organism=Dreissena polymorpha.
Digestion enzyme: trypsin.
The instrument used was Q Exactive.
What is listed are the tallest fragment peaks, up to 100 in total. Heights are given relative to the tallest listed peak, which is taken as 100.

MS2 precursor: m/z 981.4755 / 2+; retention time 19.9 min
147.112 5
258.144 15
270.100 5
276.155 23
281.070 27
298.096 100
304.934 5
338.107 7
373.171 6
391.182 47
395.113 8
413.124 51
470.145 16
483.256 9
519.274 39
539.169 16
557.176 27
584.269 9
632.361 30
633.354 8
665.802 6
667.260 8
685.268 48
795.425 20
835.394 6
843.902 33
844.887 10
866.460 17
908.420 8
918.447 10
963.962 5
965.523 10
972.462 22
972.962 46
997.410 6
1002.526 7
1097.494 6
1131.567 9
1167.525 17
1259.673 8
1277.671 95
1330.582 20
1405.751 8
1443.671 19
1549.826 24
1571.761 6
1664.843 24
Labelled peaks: [(147.112, "y1"), (276.155, "y2"), (391.182, "y3"), (519.274, "y4"), (632.361, "y5"), (795.425, "y6"), (866.460, "y7"), (965.523, "y8"), (1277.671, "y11"), (1405.751, "y12"), (1549.826, "y14"), (1664.843, "y15"), (298.096, "b2"), (413.124, "b3"), (470.145, "b4"), (557.176, "b5"), (685.268, "b6"), (997.410, "b9"), (1167.525, "b11"), (584.269, "b11(2+)"), (1330.582, "b12"), (665.802, "b12(2+)"), (1443.671, "b13"), (1571.761, "b14"), (843.902, "b15(2+)"), (908.420, "b16(2+)"), (258.144, "y2-H2O"), (373.171, "y3-H2O"), (1259.673, "y11-H2O"), (395.113, "b3-H2O"), (539.169, "b5-H2O"), (667.260, "b6-H2O"), (835.394, "b15-NH3(2+)"), (270.100, "a2"), (972.462, "precursor-H2O(2+)"), (972.962, "precursor-NH3(2+)"), (483.256, "int. PSQVA")]
Putative peptide: C[Carbamidomethyl]HDGSKPSQVAYLKDEK
Assignment confidence: 0.99
Mods: carbamidomethylation on C1; Elemental formula: C83H132N24O29S; Mass error: +2.6 ppm; Explained intensity: 90%; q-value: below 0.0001; Neutral mass: 1960.936 Da; Stretches of unproven order: C1-H2, P7-Q9